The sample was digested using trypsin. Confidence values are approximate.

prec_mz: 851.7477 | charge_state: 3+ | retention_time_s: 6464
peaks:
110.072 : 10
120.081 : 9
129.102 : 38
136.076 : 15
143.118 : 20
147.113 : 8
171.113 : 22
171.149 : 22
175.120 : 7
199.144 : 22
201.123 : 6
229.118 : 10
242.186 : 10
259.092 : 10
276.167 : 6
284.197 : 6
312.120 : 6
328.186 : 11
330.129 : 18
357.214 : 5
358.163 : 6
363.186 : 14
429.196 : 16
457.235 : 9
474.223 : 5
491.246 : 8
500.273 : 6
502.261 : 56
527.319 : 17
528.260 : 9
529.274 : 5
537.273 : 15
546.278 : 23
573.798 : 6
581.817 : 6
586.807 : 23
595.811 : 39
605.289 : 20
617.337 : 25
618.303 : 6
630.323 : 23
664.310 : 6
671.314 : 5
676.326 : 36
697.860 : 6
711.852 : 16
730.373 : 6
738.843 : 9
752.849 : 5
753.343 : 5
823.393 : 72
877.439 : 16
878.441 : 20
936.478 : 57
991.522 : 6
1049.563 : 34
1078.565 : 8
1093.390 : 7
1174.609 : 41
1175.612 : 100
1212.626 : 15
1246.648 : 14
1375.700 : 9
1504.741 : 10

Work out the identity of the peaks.
110.072: immonium H, 120.081: immonium F, 129.102: y1-H2O+, 136.076: immonium Y, 143.118: a2+, 147.113: y1+, 171.113: b2+, 201.123: internal TV, 242.186: internal LK, 284.197: b3+, 357.214: internal LKD, 363.186: y3+, 474.223: y4-NH3+, 491.246: y4+, 527.319: b5+, 537.273: b10-H2O++, 546.278: b10++, 586.807: b11-H2O++, 595.811: b11++, 605.289: y5+, 671.314: b12++, 676.326: y6+, 823.393: y7+, 936.478: y8+, 1049.563: y9+, 1212.626: y10+

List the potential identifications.
AVLKDPNDHTVC[+47.9847]YLLFANQSEK
Match probability: 0.90
Other possibilities: none found